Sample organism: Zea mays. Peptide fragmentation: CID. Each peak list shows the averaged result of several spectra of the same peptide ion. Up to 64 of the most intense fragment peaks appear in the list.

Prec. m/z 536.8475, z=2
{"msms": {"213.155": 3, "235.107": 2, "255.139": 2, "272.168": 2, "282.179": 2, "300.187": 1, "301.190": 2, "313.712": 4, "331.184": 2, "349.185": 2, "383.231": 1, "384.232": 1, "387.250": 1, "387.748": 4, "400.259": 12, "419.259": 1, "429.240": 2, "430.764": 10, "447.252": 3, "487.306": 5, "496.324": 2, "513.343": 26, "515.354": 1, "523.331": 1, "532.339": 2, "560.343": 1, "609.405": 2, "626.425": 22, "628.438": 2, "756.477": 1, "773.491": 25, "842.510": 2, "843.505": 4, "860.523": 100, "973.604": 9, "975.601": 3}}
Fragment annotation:
272.168	y2
400.259	y3
513.343	y4
626.425	y5
313.712	y5^2
773.491	y6
387.250	y6^2
860.523	y7
430.764	y7^2
973.604	y8
487.306	y8^2
213.155	b2
300.187	b3
447.252	b4
255.139	y2-NH3
383.231	y3-NH3
609.405	y5-NH3
842.510	y7-H2O
282.179	b3-H2O
429.240	b4-H2O
419.259	a4
235.107	int. SF
What it could be:
  VISFLLKPR [almost certain, 99%]
Explained intensity: 89%
Backbone bonds with an ion: 7 of 8